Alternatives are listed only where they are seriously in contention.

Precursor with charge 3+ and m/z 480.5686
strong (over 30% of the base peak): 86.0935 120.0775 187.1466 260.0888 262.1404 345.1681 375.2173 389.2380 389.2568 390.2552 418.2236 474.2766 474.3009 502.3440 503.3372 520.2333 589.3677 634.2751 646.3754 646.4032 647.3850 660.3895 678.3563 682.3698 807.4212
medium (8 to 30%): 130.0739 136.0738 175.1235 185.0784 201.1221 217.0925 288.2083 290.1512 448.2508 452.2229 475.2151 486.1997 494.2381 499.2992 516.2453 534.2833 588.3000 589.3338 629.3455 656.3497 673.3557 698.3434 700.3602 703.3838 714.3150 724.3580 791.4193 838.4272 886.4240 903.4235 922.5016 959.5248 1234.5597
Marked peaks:
| m/z | ion |
|---|---|
| 288.2083 | y2 |
| 389.2568 | y3 |
| 502.3440 | y4 |
| 589.3677 | y5 |
| 646.3754 | y6 |
| 260.0888 | b3 |
| 520.2333 | b5 |
| 634.2751 | b6 |
| 903.4235 | y8-NH3 |
| 452.2229 | y8-NH3++ |
| 86.0935 | imm(L/I) |
Matches:
  SGDLFNC(+57.02)GSLTIR, very strong
Calculated mass: 1438.6875 Da | Precursor mass error: -2.4 ppm | Intensity explained: 26% | Bonds covered: 8 of 12 | Taxon: Homo sapiens | Precursor neutral mass: 1438.684 Da

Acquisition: Sample origin: Homo sapiens. The proteins were cleaved with trypsin. Acquisition instrument: TripleTOF 5600.